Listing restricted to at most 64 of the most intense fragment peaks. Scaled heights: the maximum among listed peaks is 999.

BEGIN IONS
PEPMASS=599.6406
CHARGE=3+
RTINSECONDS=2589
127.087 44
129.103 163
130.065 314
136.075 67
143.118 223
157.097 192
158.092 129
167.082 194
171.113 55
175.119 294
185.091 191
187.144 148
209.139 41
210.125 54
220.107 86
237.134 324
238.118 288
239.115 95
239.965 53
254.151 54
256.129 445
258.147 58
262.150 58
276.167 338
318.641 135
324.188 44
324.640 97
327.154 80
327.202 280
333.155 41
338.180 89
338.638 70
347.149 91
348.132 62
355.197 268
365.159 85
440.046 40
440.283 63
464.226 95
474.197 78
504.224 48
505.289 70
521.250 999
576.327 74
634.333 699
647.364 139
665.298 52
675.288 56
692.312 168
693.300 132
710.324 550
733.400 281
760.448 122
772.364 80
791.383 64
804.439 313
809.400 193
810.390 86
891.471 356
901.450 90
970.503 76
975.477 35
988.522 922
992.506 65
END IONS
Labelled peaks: 175.119 is y1 | 262.150 is y2 | 365.159 is y3 | 464.226 is y4 | 521.250 is y5 | 634.333 is y6 | 733.400 is y7 | 804.439 is y8 | 891.471 is y9 | 988.522 is y10 | 237.134 is b2 | 338.180 is b3 | 327.154 is b6²⁺ | 710.324 is b7 | 158.092 is y1-NH3 | 347.149 is y3-H2O | 348.132 is y3-NH3 | 504.224 is y5-NH3 | 970.503 is y10-H2O | 318.641 is b6-NH3²⁺ | 692.312 is b7-H2O | 693.300 is b7-NH3 | 791.383 is b8-H2O | 209.139 is a2 | 129.103 is internal GV-CO | 143.118 is internal AV-CO | 157.097 is internal GV | 167.082 is internal PS-H2O | 171.113 is internal AV | 185.091 is internal PS | 238.118 is internal PSA-H2O | 239.115 is internal HT | 254.151 is internal GVP | 256.129 is internal PSA | 258.147 is internal SAV | 355.197 is internal VPSA
Top hit: VHTSNNGVPSAVIGVCSR (confident)
Calculated monoisotopic mass: 1795.8999 Da | Precursor error: +0.0 ppm | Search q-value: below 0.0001 | From protein: Peptidase M20/M25/M40 family protein (BG04_1821, A0A0B6AHN0) | Location: 300-317 | Neutral mass: 1795.900 Da | Order taken from the database: V1-H2, S4-N6

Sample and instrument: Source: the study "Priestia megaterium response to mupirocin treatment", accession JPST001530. The analysed material came from Priestia megaterium NBRC 15308 = ATCC 14581. Sample details: strain: NBRC 15308 (ATCC 14581). Peptides were generated by digestion with trypsin. These spectra were measured on Q Exactive.